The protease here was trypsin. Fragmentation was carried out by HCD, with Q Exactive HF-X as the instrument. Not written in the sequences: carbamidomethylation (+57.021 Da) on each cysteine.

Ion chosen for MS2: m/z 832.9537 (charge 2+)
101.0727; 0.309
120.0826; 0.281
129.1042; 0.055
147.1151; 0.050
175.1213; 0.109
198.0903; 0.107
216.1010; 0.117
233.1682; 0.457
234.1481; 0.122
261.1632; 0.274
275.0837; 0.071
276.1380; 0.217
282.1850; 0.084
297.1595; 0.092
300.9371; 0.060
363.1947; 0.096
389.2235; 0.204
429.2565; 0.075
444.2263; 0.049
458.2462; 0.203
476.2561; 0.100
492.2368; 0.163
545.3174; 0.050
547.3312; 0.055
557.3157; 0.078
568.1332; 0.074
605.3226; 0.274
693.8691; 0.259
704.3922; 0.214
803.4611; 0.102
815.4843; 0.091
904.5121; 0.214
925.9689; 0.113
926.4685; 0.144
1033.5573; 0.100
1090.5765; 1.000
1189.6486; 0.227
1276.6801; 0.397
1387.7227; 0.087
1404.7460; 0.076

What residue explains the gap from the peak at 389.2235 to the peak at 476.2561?
The step is 87.0326; serine (S) has residue mass 87.0320 and matches it.

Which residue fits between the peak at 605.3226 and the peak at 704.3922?
The gap is 99.0696, which matches valine (V), residue mass 99.0684.

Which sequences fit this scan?
1. LFQSVGETVVLEESK - confident, 99%

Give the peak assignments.
- immonium Q, 101.0727
- immonium F, 120.0826
- y(1)-H2O, 129.1042
- y(1), 147.1151
- internal QS-H2O, 198.0903
- internal QS, 216.1010
- a(2), 233.1682
- y(2), 234.1481
- b(2), 261.1632
- internal FQ, 276.1380
- y(3), 363.1947
- b(3), 389.2235
- b(4)-H2O, 458.2462
- b(4), 476.2561
- y(4), 492.2368
- b(5)-H2O, 557.3157
- y(5), 605.3226
- y(13)-H2O(2+), 693.8691
- y(6), 704.3922
- y(7), 803.4611
- y(8), 904.5121
- y(9), 1033.5573
- y(10), 1090.5765
- y(11), 1189.6486
- y(12), 1276.6801
- y(13)-NH3, 1387.7227
- y(13), 1404.7460

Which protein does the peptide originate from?
Pyrroline-5-carboxylate reductase (proC, A0A7Z8G4W7, Carnobacterium divergens), residues 148 to 162.

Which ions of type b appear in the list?
b2, b3 and b4.